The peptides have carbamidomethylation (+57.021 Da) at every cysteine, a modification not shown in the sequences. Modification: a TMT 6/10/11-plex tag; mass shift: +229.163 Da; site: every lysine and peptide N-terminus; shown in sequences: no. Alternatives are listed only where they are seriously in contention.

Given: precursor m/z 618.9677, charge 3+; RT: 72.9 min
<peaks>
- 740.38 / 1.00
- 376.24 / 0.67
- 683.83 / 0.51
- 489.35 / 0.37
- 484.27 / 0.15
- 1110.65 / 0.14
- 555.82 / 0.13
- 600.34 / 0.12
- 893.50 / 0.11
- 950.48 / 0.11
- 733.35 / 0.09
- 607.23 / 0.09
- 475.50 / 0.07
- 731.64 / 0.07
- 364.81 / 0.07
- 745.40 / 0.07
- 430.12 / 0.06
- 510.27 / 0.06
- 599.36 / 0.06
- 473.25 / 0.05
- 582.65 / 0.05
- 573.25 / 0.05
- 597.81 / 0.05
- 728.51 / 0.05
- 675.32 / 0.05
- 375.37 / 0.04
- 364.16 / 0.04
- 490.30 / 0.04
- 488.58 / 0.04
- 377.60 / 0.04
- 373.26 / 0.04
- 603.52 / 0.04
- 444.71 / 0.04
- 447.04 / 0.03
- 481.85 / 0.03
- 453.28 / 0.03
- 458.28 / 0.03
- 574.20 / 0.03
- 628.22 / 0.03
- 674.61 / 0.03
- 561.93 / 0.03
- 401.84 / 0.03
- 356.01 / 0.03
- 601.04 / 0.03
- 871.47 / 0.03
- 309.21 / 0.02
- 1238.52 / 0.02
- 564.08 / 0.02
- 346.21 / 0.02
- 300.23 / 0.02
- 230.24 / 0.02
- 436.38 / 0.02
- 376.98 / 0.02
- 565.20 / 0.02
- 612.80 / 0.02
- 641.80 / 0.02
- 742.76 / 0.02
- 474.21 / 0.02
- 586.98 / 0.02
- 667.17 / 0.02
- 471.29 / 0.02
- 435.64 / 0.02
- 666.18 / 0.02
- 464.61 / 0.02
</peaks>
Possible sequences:
1. DIDCCGCQQLK: 0.99
Mods: only the fixed ones
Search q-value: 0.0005
Source protein: guanylate kinase (PAPYR_2132, A0ABQ8USY2)
Protein positions: 138-148
Neutral mass: 1853.881 Da
Matched peaks: y1 376.24, y2 489.35, y4 745.40, y5++ 453.28, y6++ 481.85, y7++ 561.93, y8++ 641.80, b2 458.28, b3 573.25, b4 733.35, b5 893.50, b6 950.48, b7 1110.65, b7++ 555.82, b8 1238.52, b9++ 683.83, b10++ 740.38, y3-NH3 600.34, y4-NH3 728.51, y2 13C 490.30

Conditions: organism=Paratrimastix pyriformis. Sample conditions: material: cells; tmt channels: differential centrifugation subcellular fractions (LOPIT). Protease used: trypsin. The spectra come from Orbitrap Fusion, and fragmentation was by CID. Fragments were measured at unit resolution, so match them within 0.5 m/z.